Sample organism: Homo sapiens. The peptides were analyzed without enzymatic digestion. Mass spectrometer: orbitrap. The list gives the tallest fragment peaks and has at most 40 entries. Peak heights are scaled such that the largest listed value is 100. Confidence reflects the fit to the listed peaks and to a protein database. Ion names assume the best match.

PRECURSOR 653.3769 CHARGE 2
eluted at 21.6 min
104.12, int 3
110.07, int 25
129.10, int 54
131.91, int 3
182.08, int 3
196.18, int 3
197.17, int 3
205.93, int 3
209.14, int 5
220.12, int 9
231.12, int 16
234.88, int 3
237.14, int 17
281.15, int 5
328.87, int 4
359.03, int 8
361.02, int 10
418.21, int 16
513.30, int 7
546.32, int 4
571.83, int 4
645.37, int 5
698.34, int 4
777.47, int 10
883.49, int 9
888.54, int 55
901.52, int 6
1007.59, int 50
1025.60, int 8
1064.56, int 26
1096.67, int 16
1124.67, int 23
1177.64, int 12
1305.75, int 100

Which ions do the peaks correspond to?
y1+ (182.08) | y2+ (281.15) | y3+ (418.21) | y8+ (1064.56) | y9+ (1177.64) | b7+ (888.54) | b8+ (1025.60) | b8++ (513.30) | b9+ (1124.67) | b8-H2O+ (1007.59) | a9+ (1096.67) | int(HV-CO) (209.14) | int(HV) (237.14) | immonium H (110.07)

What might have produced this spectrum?
KLYQRAKHVY
Probability: 99%
Other candidates: nothing close

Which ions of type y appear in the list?
y1, y2, y3, y8 and y9.

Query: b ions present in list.
b7, b8 and b9.

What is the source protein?
N-acetylgalactosamine kinase (GALK2, Q01415), residues 327 to 336.

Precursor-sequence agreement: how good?
The theoretical m/z is 653.3749, which gives an error of +3.0 ppm.